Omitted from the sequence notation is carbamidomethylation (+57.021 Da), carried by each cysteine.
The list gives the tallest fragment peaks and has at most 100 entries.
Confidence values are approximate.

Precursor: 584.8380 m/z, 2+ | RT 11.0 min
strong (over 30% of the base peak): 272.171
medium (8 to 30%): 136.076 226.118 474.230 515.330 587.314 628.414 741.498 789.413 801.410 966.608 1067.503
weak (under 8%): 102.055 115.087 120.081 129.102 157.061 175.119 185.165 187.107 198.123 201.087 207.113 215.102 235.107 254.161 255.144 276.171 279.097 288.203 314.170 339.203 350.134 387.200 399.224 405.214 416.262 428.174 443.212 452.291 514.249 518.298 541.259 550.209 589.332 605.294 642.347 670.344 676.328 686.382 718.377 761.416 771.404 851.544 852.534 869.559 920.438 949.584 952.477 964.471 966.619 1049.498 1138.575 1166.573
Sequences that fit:
  SDPQLIVQLR | secure
Mods: none | Precursor mass error: +0.2 ppm | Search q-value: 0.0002 | Measured neutral mass: 1167.661 Da
Peak identities: {"y1": 175.119, "y2": 288.203, "y3": 416.262, "y4": 515.330, "y5": 628.414, "y6": 741.498, "y7": 869.559, "y8": 966.608, "b4": 428.174, "b5": 541.259, "y7-NH3": 852.534, "y8-NH3": 949.584, "internal PQL": 339.203}

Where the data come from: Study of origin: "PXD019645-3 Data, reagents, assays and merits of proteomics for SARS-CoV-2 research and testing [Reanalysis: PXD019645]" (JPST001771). Sample details: material: cells. enzyme=trypsin. MS used: Orbitrap Fusion Lumos.